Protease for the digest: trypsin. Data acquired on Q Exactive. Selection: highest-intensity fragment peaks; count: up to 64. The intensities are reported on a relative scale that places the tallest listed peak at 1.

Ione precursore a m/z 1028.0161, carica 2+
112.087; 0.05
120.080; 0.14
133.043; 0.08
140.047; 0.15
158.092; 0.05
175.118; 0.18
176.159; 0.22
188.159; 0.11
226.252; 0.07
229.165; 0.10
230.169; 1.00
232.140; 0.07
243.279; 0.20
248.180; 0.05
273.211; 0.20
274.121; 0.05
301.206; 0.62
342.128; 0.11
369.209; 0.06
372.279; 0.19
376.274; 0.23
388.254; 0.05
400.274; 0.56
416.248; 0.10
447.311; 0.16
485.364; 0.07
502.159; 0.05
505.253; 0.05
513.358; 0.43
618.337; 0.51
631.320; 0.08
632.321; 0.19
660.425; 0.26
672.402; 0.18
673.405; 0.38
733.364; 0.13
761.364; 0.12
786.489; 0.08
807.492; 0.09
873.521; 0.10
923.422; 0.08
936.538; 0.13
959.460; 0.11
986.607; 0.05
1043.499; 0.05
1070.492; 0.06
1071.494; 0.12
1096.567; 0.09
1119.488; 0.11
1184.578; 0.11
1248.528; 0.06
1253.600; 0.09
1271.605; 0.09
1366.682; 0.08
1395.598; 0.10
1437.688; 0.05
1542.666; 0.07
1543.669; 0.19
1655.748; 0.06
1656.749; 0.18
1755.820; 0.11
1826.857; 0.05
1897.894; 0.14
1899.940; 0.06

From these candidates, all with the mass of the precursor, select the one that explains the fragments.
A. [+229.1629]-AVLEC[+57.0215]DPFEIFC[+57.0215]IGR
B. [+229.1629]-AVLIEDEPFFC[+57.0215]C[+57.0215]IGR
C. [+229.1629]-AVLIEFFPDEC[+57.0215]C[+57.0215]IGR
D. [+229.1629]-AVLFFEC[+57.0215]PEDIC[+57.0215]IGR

Selected: D, [+229.1629]-AVLFFEC[+57.0215]PEDIC[+57.0215]IGR. Count of matched b and y ions: 9 for A, 8 for B, 8 for C and 19 for D.

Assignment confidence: near certain
Fragment assignments: 175.118 (y1), 232.140 (y2), 505.253 (y4), 618.337 (y5), 733.364 (y6), 959.460 (y8), 1119.488 (y9), 1248.528 (y10), 1395.598 (y11), 1542.666 (y12), 1655.748 (y13), 301.206 (b1), 400.274 (b2), 513.358 (b3), 660.425 (b4), 807.492 (b5), 936.538 (b6), 1096.567 (b7), 1437.688 (b10), 158.092 (y1-NH3), 273.211 (a1), 372.279 (a2), 485.364 (a3), 274.121 (int. IC[+57.0215]), 342.128 (int. PED), 502.159 (int. C[+57.0215]PED), 112.087 (Imm-R-NH3), 120.080 (Imm-F), 133.043 (Imm-C(cam)), 230.169 (intact tag)